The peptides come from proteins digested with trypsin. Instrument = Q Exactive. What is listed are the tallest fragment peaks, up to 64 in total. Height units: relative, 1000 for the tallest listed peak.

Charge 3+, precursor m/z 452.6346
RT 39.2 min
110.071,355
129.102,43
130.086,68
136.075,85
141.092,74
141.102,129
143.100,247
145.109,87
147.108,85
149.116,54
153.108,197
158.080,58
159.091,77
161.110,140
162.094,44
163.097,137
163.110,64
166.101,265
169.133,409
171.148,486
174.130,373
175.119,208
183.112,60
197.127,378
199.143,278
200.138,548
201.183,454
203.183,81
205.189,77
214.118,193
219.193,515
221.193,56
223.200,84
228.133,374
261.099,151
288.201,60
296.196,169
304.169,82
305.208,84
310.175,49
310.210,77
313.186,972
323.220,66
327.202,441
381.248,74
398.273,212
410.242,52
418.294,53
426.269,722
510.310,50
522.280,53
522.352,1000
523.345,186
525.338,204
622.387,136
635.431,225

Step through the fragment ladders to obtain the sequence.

At charge 3+, a precursor m/z of 452.6346 gives a neutral mass of 1354.882 Da.

Start at 1.007 (a proton) and follow the b series from the N-terminus:
b2 199.143: +198.136 = possibly V + V
b3 313.186: +114.043 = N
b4 426.269: +113.083 = L/I
b5 525.338: +99.069 = V
b6 622.387: +97.049 = P
Remainder from the last b ion to MH+ minus water: 715.49 = a stretch of undetermined residues

Sequence with mass gaps: [gap 198.136]NLVP[gap 715.49]. L stands for leucine or isoleucine, which have the same mass.

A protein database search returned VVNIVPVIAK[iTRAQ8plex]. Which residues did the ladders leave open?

Gap 198.136 -> VV (198.137)
Gap 715.49 -> VIAK[iTRAQ8plex] (715.490)
Its calculated mass is 1354.885 Da, and the precursor gives 1354.882.

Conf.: firm, 99%
Peak identities: {"a(2)": 171.15, "b(2)": 199.14, "int. VPV": 296.20, "whole tag": 305.21, "int. IVP": 310.21, "b(3)": 313.19, "int. VNI": 327.20, "int. PVIA": 381.25, "a(4)": 398.27, "b(4)": 426.27, "y(2)": 522.35, "b(5)": 525.34, "b(6)": 622.39, "y(3)": 635.43}